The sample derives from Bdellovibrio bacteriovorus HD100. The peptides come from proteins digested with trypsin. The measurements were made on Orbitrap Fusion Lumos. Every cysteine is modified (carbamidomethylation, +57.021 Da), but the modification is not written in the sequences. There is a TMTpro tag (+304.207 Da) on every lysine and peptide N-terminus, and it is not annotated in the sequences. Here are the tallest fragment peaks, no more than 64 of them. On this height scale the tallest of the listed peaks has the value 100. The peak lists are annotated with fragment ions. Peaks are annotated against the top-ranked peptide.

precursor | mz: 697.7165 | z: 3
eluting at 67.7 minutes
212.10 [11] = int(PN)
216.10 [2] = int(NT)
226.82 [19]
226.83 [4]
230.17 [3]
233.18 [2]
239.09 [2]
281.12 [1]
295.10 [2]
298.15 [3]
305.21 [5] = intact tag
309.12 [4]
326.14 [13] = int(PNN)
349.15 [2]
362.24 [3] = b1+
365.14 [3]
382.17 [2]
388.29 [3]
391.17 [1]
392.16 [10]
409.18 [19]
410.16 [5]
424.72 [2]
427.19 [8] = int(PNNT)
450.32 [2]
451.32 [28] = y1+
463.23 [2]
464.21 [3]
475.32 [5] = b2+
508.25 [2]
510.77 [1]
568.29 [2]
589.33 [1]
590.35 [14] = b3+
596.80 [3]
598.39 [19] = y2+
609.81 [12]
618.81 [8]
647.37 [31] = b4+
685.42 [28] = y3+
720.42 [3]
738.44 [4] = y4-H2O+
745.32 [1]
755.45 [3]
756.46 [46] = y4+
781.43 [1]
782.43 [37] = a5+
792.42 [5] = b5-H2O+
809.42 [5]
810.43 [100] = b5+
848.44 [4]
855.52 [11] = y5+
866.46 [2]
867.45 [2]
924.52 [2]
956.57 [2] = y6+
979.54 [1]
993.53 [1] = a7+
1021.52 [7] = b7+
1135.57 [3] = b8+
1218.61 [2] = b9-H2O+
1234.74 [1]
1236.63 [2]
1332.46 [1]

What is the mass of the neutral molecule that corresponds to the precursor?
Multiplying (m/z − 1.00728) by 3 gives a neutral mass of 2090.128 Da.

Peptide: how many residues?
14 residues long.

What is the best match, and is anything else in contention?
GIDGYPNNTVASFK (99%)

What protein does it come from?
UgpQ protein (ugpQ, Q6MJG0), residues 59 to 72.

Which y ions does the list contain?
y1, y2, y3, y4, y5 and y6.

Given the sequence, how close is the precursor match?
Error -0.8 ppm vs. calculated m/z 697.7171.

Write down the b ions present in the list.
b1, b2, b3, b4, b5, b7 and b8.